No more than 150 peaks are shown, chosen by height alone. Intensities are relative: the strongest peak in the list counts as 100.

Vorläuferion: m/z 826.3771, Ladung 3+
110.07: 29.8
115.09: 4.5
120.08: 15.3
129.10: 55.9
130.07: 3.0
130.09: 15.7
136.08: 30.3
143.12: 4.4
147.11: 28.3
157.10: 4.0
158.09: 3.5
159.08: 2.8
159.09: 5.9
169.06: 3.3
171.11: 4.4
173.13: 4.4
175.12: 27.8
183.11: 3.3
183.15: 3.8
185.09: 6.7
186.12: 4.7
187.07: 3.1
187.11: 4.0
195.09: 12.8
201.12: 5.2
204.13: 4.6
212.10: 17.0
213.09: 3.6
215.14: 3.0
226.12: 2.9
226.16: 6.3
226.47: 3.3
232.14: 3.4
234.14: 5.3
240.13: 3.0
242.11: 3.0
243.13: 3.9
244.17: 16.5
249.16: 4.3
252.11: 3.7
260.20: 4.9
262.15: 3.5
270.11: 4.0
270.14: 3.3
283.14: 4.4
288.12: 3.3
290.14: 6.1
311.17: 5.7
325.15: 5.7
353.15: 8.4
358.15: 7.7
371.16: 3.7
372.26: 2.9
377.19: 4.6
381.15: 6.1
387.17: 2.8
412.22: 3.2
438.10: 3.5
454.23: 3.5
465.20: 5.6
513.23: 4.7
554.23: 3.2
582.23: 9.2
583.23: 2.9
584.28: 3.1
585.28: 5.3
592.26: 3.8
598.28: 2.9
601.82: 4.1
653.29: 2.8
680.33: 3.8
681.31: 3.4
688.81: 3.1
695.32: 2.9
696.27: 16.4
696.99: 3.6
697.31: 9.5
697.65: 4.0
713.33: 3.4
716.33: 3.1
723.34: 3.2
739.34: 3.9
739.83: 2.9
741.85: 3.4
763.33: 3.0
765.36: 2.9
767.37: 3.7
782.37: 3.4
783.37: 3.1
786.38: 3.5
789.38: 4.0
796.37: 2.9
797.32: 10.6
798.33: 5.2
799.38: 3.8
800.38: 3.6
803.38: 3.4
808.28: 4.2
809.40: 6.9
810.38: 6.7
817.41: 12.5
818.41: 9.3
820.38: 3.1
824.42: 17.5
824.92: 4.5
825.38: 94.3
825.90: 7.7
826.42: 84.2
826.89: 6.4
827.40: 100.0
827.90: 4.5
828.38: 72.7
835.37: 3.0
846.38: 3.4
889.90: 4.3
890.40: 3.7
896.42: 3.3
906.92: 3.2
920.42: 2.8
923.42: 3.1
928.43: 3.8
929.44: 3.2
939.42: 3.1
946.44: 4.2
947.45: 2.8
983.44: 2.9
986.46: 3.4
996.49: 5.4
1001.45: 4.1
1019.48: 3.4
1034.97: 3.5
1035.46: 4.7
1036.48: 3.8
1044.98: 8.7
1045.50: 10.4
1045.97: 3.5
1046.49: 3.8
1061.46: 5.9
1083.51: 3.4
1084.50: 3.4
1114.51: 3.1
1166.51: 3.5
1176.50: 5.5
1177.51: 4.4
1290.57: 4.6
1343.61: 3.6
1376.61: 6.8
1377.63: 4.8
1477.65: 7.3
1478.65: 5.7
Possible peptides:
  EGTTPNVSDVTSLDDEPKNDESK (prob. 99%)
Calculated monoisotopic mass: 2476.1089 Da
Error: +0.2 ppm
Matched intensity: 20%
Backbone bonds with an ion: 15 of 22
Observed mass: 2476.109 Da
Peak identities: 147.11 is y1; 234.14 is y2; 592.26 is y5; 817.41 is y7; 946.44 is y8; 1061.46 is y9; 1176.50 is y10; 1376.61 is y12; 688.81 is y12++; 1477.65 is y13; 739.34 is y13++; 846.38 is y15++; 889.90 is y16++; 939.42 is y17++; 1044.98 is y19++; 187.07 is b2; 288.12 is b3; 786.38 is b8; 129.10 is y1-H2O; 130.09 is y1-NH3; 928.43 is y8-H2O; 1036.48 is y19-NH3++; 169.06 is b2-H2O; 270.11 is b3-H2O; 371.16 is b4-H2O; 681.31 is b7-H2O; 983.44 is b10-NH3; 1083.51 is b11-H2O; 1084.50 is b11-NH3; 159.08 is a2; 820.38 is precursor-H2O+++; 890.40 is y16++ M+1; 929.44 is y8-H2O M+1; 947.45 is y8 M+1; 1177.51 is y10 M+1; 1377.63 is y12 M+1; 1478.65 is y13 M+1

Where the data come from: Proteins were subjected to digestion with trypsin. The fragmentation method was HCD.